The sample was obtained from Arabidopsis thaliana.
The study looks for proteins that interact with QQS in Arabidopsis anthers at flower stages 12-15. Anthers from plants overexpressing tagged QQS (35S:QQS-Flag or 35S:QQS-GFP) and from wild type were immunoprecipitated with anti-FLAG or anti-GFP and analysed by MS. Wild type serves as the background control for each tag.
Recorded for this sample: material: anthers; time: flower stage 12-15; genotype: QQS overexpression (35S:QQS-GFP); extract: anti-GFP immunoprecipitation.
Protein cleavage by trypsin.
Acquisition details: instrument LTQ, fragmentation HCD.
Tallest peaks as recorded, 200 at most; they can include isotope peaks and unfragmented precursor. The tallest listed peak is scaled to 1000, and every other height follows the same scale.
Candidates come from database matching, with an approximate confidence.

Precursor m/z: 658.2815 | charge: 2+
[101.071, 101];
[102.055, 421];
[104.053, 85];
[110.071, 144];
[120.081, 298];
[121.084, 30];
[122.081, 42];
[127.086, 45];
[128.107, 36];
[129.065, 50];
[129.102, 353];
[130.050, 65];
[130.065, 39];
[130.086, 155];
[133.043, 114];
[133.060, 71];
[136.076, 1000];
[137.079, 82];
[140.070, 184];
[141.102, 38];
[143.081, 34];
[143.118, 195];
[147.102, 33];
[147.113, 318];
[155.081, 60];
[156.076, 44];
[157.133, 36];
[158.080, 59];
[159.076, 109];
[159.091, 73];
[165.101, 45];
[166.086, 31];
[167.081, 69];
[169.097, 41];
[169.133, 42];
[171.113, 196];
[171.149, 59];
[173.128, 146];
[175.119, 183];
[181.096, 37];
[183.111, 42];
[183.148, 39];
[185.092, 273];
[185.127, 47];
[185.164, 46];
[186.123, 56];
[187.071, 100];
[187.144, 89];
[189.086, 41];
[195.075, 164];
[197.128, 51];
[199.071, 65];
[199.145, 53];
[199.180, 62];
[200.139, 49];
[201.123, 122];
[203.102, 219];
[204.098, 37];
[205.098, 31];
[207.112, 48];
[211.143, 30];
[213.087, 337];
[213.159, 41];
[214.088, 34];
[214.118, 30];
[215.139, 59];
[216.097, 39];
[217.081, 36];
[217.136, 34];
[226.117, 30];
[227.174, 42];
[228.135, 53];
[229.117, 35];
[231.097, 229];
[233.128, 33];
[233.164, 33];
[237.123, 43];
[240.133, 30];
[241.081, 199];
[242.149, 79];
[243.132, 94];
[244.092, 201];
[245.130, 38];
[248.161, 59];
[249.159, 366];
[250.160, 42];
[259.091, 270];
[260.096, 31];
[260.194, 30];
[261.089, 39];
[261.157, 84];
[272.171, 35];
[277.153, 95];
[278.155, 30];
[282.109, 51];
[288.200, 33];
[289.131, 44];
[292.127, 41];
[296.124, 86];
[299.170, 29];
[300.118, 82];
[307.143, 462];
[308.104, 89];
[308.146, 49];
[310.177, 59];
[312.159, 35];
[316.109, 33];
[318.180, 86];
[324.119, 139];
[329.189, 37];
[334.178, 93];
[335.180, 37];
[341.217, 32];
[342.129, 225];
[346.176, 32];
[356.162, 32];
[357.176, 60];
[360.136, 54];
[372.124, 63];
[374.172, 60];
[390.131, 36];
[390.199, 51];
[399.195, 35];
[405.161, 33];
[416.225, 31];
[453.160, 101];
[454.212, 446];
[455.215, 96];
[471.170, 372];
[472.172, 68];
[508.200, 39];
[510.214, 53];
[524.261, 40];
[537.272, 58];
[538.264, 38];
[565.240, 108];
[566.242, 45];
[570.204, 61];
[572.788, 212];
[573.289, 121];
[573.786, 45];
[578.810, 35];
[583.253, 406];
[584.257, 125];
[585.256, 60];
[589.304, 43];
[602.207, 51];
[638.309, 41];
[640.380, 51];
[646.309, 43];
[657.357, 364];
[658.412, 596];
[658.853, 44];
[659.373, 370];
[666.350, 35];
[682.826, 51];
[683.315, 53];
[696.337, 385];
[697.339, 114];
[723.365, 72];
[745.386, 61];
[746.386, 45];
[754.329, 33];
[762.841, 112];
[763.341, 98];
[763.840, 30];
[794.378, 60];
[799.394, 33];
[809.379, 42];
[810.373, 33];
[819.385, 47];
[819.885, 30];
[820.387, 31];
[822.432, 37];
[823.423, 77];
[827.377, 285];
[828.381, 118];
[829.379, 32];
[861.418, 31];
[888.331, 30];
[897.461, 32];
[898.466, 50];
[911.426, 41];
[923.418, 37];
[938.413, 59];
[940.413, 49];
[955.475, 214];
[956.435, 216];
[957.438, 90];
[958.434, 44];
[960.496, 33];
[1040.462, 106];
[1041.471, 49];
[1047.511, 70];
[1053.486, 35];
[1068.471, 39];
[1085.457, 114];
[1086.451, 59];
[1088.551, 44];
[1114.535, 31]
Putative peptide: ETEEMLEFC(cam)K 0.99
Chemical formula: C55H86N12O21S2
Calculated monoisotopic mass: 1314.5472 Da
Error: +1.0 ppm
Matched intensity: 34%
Bond coverage: 8 of 9
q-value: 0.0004
Protein match: Cinnamyl alcohol dehydrogenase 5 (CAD5, O49482)
Fragment ions: y2 (307.143) | y3 (454.212) | a1 (102.055) | y4 (583.253) | y5 (696.337) | b4-H2O (471.170) | y1-H2O (129.102) | b2-H2O (213.087) | y1 (147.113) | imm. F (120.081) | y6 (827.377) | b2 (231.097) | b3-H2O (342.129) | a2 (203.102) | y1-NH3 (130.086) | y4 iso1 (584.257) | y6 iso1 (828.381) | y8 (1085.457) | imm. C(cam) (133.043) | y5 iso1 (697.339) | y4-H2O (565.240) | y3 iso1 (455.215) | imm. M (104.053) | b4-H2O iso1 (472.172) | int(EEM-H2O) (372.124) | int(EML) (374.172) | y4 iso2 (585.256) | y8 iso1 (1086.451) | y7-H2O (938.413) | b3 (360.136) | int(LEF) (390.199) | b5-H2O (602.207) | y2 iso1 (308.146) | y4-H2O iso1 (566.242) | y2-H2O (289.131) | int(EEM) (390.131) | b2-H2O iso1 (214.088) | y6 iso2 (829.379) | int(EML-H2O) (356.162) | imm. F iso1 (121.084)